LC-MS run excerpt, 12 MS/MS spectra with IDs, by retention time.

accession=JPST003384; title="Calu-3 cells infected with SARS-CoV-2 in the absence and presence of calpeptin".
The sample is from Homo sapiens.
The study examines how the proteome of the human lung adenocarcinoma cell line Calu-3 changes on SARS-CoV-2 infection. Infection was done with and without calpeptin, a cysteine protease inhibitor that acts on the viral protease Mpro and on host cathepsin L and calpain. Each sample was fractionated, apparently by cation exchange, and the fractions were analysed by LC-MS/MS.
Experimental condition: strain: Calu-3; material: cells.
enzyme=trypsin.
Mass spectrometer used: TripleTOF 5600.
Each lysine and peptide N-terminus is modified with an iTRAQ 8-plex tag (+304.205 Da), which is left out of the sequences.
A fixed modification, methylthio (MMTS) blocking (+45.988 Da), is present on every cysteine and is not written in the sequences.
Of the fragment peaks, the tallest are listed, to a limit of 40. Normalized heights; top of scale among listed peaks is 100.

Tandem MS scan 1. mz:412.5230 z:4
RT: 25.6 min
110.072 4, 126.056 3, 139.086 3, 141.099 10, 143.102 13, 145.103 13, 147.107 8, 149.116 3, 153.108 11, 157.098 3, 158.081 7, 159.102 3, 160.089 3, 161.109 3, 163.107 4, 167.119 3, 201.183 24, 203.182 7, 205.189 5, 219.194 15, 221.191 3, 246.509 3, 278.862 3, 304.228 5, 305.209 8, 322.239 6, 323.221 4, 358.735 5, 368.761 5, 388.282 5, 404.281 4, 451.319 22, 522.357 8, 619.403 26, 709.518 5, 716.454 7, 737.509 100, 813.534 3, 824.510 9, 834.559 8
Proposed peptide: KPPPPAK, 0.99
Mods: only the fixed ones
Formula: C56[13C]21H131N18[15N]3O17
Residues whose order the peaks leave open: none
Matched peaks:
b1: 737.509
y3: 619.403
y1: 451.319
tag ion: 305.209
b2: 834.559
y2: 522.357
y4: 716.454
a1: 709.518
y4^2: 358.735

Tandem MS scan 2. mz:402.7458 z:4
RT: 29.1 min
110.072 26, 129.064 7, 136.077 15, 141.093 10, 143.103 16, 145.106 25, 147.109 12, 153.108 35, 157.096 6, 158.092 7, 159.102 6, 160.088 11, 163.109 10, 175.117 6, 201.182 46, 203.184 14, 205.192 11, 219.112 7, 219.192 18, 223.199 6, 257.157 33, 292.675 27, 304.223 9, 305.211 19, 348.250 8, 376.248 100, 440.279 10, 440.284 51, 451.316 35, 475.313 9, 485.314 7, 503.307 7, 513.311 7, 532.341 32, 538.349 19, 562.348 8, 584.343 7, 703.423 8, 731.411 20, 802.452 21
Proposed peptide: AHAFAVQQK, 0.90
Mods: only the fixed ones
Formula: C59[13C]14H118N20[15N]2O18
Residues whose order the peaks leave open: V6-Q8
Matched peaks:
b1: 376.248
y1: 451.316
b2^2: 257.157
b3^2: 292.675
immonium H: 110.072
b5: 802.452
b4: 731.411
tag ion: 305.211
a1: 348.250
y2-NH3: 562.348
b3: 584.343
a2: 485.314
internal AF: 219.112
b2: 513.311

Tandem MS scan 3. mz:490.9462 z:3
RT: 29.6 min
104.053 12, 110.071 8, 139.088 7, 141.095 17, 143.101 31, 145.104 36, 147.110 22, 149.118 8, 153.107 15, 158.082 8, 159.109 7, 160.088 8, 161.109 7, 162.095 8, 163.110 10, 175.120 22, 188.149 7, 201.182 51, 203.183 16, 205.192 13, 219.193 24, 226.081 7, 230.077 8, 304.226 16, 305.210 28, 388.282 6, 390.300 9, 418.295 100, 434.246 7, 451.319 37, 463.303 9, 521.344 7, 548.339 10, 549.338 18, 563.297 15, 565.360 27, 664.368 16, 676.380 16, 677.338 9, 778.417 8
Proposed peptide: LMDNQNK, 0.99
Mods: only the fixed ones
Formula: C48[13C]14H107N17[15N]2O19S
Residues whose order the peaks leave open: none
Matched peaks:
b1: 418.295
y1: 451.319
y2: 565.360
b2: 549.338
y3-NH3: 676.380
b3: 664.368
immonium M: 104.053
y2-NH3: 548.339
a1: 390.300
b4: 778.417
a2: 521.344

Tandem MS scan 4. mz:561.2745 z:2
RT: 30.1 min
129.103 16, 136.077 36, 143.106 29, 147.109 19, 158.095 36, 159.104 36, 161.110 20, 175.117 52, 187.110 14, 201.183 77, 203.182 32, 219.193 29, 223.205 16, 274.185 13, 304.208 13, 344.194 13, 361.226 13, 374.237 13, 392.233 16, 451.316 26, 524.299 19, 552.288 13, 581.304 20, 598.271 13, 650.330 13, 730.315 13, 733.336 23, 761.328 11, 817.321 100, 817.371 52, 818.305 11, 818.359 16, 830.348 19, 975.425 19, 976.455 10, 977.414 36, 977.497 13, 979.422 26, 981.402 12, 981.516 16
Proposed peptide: SCGYSVR, 0.99
Mods: only the fixed ones
Formula: C39[13C]7H76N13[15N]O14S2
Residues whose order the peaks leave open: none
Matched peaks:
y1: 175.117
y1-NH3: 158.095
immonium Y: 136.077
a4: 733.336
y5: 581.304
b5-H2O: 830.348
y3-NH3: 344.194
y6: 730.315
y2: 274.185
y3: 361.226
b3: 598.271
b4: 761.328

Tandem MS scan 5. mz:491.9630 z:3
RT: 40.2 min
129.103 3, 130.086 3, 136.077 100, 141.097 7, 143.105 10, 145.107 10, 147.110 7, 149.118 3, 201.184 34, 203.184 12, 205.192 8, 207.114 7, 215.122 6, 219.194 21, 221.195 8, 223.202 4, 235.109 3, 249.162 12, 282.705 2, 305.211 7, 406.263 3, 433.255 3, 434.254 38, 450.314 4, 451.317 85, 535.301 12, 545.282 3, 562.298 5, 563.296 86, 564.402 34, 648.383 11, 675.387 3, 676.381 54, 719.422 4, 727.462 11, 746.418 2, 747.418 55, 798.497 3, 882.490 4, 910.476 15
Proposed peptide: EELAYLK, 0.99
Mods: only the fixed ones
Formula: C54[13C]14H112N14[15N]2O19
Residues whose order the peaks leave open: none
Matched peaks:
immonium Y: 136.077
b2: 563.296
y1: 451.317
b4: 747.418
b3: 676.381
b1: 434.254
y2: 564.402
b5: 910.476
a2: 535.301
y3: 727.462
a3: 648.383
internal AY-CO: 207.114
tag ion: 305.211
a4: 719.422
a5: 882.490
b2-H2O: 545.282
a1: 406.263
y4: 798.497
internal AY: 235.109
y2^2: 282.705

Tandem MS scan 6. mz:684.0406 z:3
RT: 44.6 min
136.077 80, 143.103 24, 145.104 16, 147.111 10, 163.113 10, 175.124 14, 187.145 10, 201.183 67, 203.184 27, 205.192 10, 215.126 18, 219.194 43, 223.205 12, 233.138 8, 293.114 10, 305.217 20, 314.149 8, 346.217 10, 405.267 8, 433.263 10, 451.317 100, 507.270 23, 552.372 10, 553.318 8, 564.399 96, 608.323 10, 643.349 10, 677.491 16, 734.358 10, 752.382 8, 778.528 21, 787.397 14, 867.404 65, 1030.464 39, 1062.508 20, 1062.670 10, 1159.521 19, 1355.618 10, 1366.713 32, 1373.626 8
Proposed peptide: SDTSGDYEITLLK, 0.99
Mods: only the fixed ones
Formula: C76[13C]14H148N20[15N]2O31
Residues whose order the peaks leave open: S1-D2, S4-G5
Matched peaks:
y1: 451.317
y2: 564.399
immonium Y: 136.077
b6: 867.404
b7: 1030.464
b2: 507.270
y4: 778.528
b8: 1159.521
y3: 677.491
b3: 608.323
b10-H2O: 1355.618
internal YE: 293.114
b5-H2O: 734.358
b5: 752.382
b10: 1373.626

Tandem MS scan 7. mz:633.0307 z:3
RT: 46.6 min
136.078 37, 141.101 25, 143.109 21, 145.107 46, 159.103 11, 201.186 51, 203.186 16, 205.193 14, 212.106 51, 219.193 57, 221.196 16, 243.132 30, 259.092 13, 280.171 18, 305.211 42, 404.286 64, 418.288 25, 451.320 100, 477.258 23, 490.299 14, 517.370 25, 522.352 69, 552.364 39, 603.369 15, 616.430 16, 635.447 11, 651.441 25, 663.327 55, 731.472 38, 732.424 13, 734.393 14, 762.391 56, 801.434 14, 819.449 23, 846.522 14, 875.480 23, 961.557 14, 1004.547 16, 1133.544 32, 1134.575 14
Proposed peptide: GDGEVLEEIVTK, 0.99
Mods: only the fixed ones
Formula: C69[13C]14H141N19[15N]2O28
Residues whose order the peaks leave open: G1-D2, G3-E4
Matched peaks:
y1: 451.320
b5: 762.391
b4: 663.327
tag ion: 305.211
y2: 552.364
b8: 1133.544
y3: 651.441
b6: 875.480
b2: 477.258

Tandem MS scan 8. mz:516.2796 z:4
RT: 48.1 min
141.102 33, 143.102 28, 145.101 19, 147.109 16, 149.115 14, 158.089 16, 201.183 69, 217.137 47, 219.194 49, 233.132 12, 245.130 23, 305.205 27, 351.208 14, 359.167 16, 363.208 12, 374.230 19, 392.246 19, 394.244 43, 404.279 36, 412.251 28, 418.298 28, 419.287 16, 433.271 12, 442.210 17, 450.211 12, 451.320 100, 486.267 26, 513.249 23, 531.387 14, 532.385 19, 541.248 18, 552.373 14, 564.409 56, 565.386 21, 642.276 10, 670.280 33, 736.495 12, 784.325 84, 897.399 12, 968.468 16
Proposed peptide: SCENLAPFNTALK, 0.99
Mods: only the fixed ones
Formula: C76[13C]14H148N22[15N]2O26S2
Residues whose order the peaks leave open: A6-N9, T10-A11
Matched peaks:
y1: 451.320
b4: 784.325
y2: 564.409
b3: 670.280
a2: 513.249
b1: 392.246
b2: 541.248
y4: 736.495
b5: 897.399

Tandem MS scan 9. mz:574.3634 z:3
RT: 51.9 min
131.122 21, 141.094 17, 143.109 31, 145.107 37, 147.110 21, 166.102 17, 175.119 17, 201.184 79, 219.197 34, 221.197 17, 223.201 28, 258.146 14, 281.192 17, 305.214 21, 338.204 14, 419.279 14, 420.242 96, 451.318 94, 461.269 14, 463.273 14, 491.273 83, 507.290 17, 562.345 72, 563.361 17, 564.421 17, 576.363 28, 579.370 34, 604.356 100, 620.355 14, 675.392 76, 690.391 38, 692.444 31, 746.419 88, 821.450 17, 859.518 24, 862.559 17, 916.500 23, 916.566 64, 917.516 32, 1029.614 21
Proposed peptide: DAIAALGLLQK, 0.99
Mods: only the fixed ones
Formula: C64[13C]14H137N19[15N]2O21
Residues whose order the peaks leave open: A5-L6, G7-L8
Matched peaks:
b3: 604.356
b1: 420.242
y1: 451.318
b2: 491.273
b4: 675.392
y2-NH3: 562.345
y2: 579.370
a3: 576.363
b6: 859.518
b8: 1029.614
y5: 862.559
a2: 463.273

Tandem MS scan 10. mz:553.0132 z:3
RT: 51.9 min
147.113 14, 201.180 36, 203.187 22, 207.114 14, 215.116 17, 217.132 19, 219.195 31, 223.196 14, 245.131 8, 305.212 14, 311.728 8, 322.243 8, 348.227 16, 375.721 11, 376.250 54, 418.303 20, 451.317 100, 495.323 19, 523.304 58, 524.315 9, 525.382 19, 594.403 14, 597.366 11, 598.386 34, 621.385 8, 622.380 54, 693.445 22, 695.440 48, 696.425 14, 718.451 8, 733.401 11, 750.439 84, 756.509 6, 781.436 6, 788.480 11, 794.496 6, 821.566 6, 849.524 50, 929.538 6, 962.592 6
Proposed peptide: AFVAGVLPFK, 0.99
Mods: only the fixed ones
Formula: C67[13C]14H129N17[15N]2O17
Residues whose order the peaks leave open: F2-V3, A4-G5
Matched peaks:
y1: 451.317
b5: 750.439
b3: 622.380
b1: 376.250
b6: 849.524
y3: 695.440
y2: 598.386
a2: 495.323
y3^2: 348.227
tag ion: 305.212
a3: 594.403
b7: 962.592

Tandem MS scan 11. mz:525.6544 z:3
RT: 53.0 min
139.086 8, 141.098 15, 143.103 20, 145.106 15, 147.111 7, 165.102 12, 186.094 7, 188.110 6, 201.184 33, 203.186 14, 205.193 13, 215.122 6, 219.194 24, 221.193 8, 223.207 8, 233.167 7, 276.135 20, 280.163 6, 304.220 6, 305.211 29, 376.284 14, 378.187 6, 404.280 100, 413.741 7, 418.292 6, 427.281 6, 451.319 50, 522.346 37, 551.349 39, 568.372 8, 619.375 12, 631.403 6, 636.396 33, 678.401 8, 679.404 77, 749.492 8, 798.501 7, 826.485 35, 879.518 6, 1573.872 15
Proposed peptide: VFQFLNAK, 0.99
Mods: only the fixed ones
Formula: C61[13C]14H119N17[15N]2O17
Residues whose order the peaks leave open: none
Matched peaks:
b1: 404.280
b3: 679.404
y1: 451.319
b2: 551.349
y2: 522.346
b4: 826.485
y3: 636.396
tag ion: 305.211
internal FQ: 276.135
a1: 376.284
y3-NH3: 619.375
y4: 749.492
y5-NH3: 879.518

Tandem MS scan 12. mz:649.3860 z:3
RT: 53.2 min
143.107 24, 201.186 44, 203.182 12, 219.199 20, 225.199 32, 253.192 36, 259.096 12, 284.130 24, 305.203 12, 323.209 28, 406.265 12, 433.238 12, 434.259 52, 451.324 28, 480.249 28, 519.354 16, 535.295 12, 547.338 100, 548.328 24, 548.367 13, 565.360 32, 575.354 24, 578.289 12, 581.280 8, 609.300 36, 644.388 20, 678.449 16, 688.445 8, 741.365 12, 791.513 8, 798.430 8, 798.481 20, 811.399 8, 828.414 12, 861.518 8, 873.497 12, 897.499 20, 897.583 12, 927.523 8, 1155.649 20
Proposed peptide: ELPPGVEELLNK, 0.99
Mods: only the fixed ones
Formula: C74[13C]14H148N20[15N]2O26
Residues whose order the peaks leave open: P4-G5, V6-E8
Matched peaks:
b2: 547.338
b1: 434.259
y2: 565.360
y1: 451.324
internal PPGVE: 480.249
y2-NH3: 548.328
b3: 644.388
b5: 798.481
a2: 519.354
y3: 678.449
a1: 406.265
y4: 791.513